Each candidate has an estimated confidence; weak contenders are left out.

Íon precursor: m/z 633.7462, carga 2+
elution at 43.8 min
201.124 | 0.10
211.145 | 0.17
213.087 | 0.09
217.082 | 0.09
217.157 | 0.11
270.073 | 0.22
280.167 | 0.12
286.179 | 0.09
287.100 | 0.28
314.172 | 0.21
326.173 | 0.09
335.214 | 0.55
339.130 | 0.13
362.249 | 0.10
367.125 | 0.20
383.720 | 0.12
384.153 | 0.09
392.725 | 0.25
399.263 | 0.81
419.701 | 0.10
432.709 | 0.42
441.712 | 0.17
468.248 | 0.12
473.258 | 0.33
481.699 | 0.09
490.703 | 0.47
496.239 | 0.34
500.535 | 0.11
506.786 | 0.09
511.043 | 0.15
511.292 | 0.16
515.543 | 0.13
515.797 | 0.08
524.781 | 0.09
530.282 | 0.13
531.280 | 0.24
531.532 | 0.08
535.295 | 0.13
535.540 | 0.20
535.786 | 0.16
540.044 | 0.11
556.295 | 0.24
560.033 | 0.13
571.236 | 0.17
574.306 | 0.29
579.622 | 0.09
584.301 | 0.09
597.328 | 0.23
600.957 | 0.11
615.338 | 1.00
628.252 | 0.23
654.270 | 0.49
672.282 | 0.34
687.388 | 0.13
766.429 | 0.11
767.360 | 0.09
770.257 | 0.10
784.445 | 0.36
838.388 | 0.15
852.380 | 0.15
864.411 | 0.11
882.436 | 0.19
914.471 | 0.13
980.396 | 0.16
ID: GNDPLTS(ph)S(ph)PGR(+6)
Reliability: strong, 90%
Competing matches: GNDPLT(ph)SS(ph)PGR(+6), very weak, 10%
The site of the modification is ambiguous.
Molecular formula: C38[13C]6H75N15O24P2
Monoisotopic mass: 1265.4786 Da
Mass error: -0.6 ppm
Intensity explained: 23%
Cleavages seen: 4 of 10
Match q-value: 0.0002
Protein: DNA replication licensing factor MCM2 (MCM2, P49736)
Location: 20-30
Protein's organism: Homo sapiens
Observed mass: 1265.478 Da
Residues whose order the peaks leave open: G1-D3, T6-S8, P9-R11
Peaks accounted for for the first candidate: 335.214 is y3, 490.703 is y8^2, 672.282 is y6-H3PO4, 287.100 is b3, 270.073 is b3-NH3, 367.125 is b4-NH3, 441.712 is y8-H3PO4^2, 571.236 is y5-H3PO4, 980.396 is y8, 770.257 is y6, 384.153 is b4, 481.699 is y8-H2O^2, 326.173 is int(DPL)

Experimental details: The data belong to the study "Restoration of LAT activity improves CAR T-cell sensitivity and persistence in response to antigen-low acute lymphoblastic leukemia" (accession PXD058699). The sample originates from Homo sapiens. Conditions of this sample: strain: Jurkat (CD22BBz CAR clone) co-incubated with NALM6; material: cells; time: 15 min co-incubation; extract: phosphopeptides (TiO2 and Fe-NTA enrichment); fraction: high pH fraction 11. Digestion was done with trypsin. The mass spectrometer used was Q Exactive HF-X, with HCD as the fragmentation method.